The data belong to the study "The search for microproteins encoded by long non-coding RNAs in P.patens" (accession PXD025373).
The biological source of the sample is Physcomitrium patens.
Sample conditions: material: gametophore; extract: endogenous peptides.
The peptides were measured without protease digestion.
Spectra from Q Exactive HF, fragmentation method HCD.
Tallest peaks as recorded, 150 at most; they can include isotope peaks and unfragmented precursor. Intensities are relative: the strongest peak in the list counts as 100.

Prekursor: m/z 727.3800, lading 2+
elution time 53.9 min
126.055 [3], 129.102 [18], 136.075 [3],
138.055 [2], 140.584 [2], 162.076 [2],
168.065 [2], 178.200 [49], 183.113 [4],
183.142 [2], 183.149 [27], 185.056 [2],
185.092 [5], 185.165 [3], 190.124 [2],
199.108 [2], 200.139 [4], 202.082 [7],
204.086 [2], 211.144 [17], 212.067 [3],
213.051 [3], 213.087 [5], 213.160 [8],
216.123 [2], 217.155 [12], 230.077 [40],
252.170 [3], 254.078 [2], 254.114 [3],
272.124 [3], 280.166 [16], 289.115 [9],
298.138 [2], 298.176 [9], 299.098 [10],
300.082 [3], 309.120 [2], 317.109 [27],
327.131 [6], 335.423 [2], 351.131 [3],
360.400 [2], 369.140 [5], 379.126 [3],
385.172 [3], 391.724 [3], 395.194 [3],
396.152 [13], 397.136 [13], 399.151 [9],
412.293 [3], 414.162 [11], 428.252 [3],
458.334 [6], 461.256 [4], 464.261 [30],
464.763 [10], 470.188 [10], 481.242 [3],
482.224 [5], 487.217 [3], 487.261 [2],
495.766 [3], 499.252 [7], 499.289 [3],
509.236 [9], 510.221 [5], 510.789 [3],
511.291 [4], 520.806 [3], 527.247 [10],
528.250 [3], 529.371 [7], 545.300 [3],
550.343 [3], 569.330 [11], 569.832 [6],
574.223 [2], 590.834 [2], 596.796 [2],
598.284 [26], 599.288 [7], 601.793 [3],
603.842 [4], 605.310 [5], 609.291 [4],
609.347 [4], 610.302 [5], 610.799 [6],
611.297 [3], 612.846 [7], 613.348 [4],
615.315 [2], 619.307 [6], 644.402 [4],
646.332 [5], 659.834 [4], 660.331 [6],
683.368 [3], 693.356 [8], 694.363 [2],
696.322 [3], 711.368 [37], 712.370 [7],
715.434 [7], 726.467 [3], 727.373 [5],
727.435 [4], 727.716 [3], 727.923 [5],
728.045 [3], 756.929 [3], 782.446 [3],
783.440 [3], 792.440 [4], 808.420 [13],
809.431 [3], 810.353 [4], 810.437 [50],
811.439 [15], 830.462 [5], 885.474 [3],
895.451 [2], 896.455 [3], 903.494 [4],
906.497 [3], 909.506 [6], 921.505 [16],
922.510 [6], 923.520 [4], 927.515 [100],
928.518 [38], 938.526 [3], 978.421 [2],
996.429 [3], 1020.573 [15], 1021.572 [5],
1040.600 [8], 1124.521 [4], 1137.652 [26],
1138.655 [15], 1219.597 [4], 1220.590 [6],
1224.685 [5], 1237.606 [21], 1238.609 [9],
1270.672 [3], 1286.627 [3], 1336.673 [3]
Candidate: DNSPLPDADAKLVV (99%)
Modified residues: none
Chemical formula: C63H104N16O23
Monoisotopic mass: 1452.7460 Da
Precursor mass error: -0.4 ppm
Share of listed intensity explained: 61%
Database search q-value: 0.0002
Protein: Uncharacterized protein (LOC112291799, A0A2K1JIX3)
Species: Physcomitrium patens
Order not fixed by the main ion series: D1-N2
Fragment matches: 183.149 [int PL-CO] | 185.092 [int SP] | 185.165 [int LV-CO] | 200.139 [int AK] | 202.082 [a2] | 211.144 [int PL] | 212.067 [b2-H2O] | 213.051 [b2-NH3] | 213.087 [int PD] | 213.160 [int LV] | 217.155 [y2] | 230.077 [b2] | 280.166 [int SPL-H2O] | 289.115 [a3] | 298.176 [int SPL] | 299.098 [b3-H2O] | 300.082 [b3-NH3] | 317.109 [b3] | 396.152 [b4-H2O] | 397.136 [b4-NH3] | 399.151 [int PDAD] | 412.293 [int AKLV] | 414.162 [b4] | 428.252 [int DAKL] | 458.334 [y4] | 464.261 [y9 2+] | 464.763 [y9 2+ iso1] | 470.188 [int PDADA] | 499.252 [a5] | 509.236 [b5-H2O] | 510.221 [b5-NH3] | 520.806 [y10 2+] | 527.247 [b5] | 528.250 [b5 iso1] | 529.371 [y5] | 569.330 [y11 2+] | 569.832 [y11 2+ iso1] | 598.284 [int PDADAK] | 599.288 [int PDADAK iso1] | 603.842 [y12-H2O 2+] | 609.291 [int PLPDAD] | 610.302 [b12-H2O 2+] | 610.799 [b12-NH3 2+] | 611.297 [b12-NH3 2+ iso1] | 612.846 [y12 2+] | 613.348 [y12 2+ iso1] | 619.307 [b12 2+] | 644.402 [y6] | 659.834 [b13-H2O 2+] | 660.331 [b13-NH3 2+] | 715.434 [y7] | 830.462 [y8] | 909.506 [y9-H2O] | 927.515 [y9] | 928.518 [y9 iso1] | 978.421 [b10-H2O] | 996.429 [b10] | 1040.600 [y10] | 1124.521 [b11] | 1137.652 [y11] | 1138.655 [y11 iso1] | 1219.597 [b12-H2O] | 1220.590 [b12-NH3] | 1224.685 [y12] | 1237.606 [b12] | 1238.609 [b12 iso1] | 1336.673 [b13]